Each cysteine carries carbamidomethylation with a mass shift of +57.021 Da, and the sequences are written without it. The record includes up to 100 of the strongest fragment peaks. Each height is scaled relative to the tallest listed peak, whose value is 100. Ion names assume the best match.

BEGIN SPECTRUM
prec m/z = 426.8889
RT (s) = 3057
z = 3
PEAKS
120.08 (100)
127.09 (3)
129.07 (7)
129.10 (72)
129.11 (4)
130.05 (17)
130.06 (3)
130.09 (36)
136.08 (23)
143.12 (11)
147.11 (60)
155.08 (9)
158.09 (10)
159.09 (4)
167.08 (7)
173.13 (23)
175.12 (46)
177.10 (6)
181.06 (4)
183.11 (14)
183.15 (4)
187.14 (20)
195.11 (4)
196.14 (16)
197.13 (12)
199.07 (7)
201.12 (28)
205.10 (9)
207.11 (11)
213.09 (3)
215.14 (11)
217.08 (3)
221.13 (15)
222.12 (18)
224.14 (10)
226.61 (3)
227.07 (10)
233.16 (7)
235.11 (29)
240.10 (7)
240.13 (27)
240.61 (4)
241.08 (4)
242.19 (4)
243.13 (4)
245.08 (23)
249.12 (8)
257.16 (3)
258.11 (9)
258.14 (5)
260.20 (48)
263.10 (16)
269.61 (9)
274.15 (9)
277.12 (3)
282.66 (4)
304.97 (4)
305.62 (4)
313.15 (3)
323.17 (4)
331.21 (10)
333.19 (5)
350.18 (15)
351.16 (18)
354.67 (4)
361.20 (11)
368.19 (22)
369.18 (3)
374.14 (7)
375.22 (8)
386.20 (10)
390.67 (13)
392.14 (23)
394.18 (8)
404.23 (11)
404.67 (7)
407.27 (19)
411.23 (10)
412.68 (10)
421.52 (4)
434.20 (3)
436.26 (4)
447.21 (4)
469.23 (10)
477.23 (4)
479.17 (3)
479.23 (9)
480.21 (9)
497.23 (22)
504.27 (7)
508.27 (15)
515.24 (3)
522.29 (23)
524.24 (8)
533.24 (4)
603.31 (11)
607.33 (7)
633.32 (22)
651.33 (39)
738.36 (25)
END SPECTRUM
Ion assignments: 120.08 is F immonium; 129.10 is y(1)-18; 130.09 is y(1)-17; 147.11 is y(1); 240.13 is b(2)-18; 242.19 is y(2)-18; 249.12 is b(4)-18^2+; 258.14 is b(2); 260.20 is y(2); 368.19 is b(3)-18; 369.18 is b(3)-17; 374.14 is int EDF-18; 386.20 is b(3); 392.14 is int EDF; 407.27 is y(3); 497.23 is b(4)-18; 515.24 is b(4); 522.29 is y(4); 633.32 is y(5)-18; 651.33 is y(5)
Peptide: EKQELEDFLK - confident, 99%
Modified residues: none | Chemical formula: C57H91N13O20 | Precursor mass error: -4.3 ppm | Bonds covered: 8 of 9 | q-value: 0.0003 | Protein: Rab GTPase-binding effector protein 1 (Rabep1, O35551) | Residues: 577-586

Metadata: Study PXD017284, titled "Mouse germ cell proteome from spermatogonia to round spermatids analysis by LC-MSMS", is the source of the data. Derived from Mus musculus. Sample conditions: material: male germ cells; time: round spermatids; fraction: fraction 1. For digestion, trypsin was used. These are HCD spectra acquired on Q Exactive HF.